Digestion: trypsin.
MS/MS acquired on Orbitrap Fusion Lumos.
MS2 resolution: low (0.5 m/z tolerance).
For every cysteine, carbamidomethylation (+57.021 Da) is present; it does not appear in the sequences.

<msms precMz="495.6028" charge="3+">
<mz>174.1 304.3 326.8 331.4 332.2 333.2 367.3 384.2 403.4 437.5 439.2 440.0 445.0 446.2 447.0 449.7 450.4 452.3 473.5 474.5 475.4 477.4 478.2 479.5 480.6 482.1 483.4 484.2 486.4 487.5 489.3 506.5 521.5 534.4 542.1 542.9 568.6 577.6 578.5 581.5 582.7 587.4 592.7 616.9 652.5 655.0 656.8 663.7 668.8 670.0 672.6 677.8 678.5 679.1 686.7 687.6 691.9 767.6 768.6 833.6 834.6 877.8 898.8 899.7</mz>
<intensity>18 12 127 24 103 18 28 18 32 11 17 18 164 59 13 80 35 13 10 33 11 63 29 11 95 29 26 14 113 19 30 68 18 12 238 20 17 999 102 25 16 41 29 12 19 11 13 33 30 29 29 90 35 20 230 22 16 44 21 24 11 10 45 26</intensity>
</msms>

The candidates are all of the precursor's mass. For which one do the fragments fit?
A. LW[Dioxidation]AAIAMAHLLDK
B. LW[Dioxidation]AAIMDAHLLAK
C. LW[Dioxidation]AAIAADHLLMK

(B)
b and y ions matched to peaks: 11 for A, 19 for B and 11 for C.

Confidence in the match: fairly confident
Annotated peaks:
326.8  y6^2
331.4  y3
332.2  b2
403.4  b3
449.7  y8^2
474.5  b4
475.4  b4 13C
506.5  y9^2
542.1  y10^2
577.6  y11^2
581.5  y5
587.4  b5
677.8  y12-H2O^2 or y12-NH3^2
686.7  y12^2
767.6  y7
768.6  y7 13C
833.6  b7
834.6  b7 13C
898.8  y8
899.7  y8 13C